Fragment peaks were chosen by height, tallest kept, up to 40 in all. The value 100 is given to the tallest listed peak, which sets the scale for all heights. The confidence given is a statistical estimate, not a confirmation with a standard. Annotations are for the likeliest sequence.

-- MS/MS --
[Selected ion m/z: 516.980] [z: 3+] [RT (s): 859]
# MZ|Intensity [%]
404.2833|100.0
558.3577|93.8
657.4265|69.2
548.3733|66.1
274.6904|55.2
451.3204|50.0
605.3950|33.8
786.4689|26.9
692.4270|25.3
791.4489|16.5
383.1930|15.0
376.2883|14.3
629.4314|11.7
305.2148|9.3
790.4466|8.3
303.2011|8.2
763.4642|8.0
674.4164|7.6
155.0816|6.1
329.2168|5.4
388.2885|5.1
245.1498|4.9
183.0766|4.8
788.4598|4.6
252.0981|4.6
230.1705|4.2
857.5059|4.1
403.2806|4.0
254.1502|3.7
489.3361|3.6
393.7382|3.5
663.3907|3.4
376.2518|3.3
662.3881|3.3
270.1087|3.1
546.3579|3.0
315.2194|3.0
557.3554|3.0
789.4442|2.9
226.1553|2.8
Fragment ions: 155.08 is internal PG, 254.15 is internal PGV, 274.69 is y2^2+, 303.20 is y3^2+, 305.21 is whole tag, 376.29 is a1, 383.19 is internal PGVE, 404.28 is b1, 451.32 is y1, 548.37 is y2, 558.36 is b3, 605.40 is y3, 629.43 is a4, 657.43 is b4, 674.42 is y4-18, 692.43 is y4, 763.46 is y5, 786.47 is b5, 857.51 is b6
Top hit: (tmtpro)-VPGVEASGPK(tmtpro), probability 99%
Chemical formula: C57[13C]14H119N13[15N]4O20
Matched intensity: 86%
Cleavages seen: 8 of 9
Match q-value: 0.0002
From protein: AHNAK nucleoprotein (Ahnak, E9Q616)
Location: 4925-4934
Organism: Mus musculus
Neutral mass: 1547.918 Da

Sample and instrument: In terms of species, the sample is from Mus musculus. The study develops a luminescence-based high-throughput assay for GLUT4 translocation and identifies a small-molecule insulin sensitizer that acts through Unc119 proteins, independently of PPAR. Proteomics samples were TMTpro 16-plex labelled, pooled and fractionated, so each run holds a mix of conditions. Sample details: multiplex: pooled TMTpro-16plex channels of mixed experimental conditions. Proteins were cut into peptides with trypsin. The fragmentation method was HCD, and the measurements were made on Orbitrap Eclipse.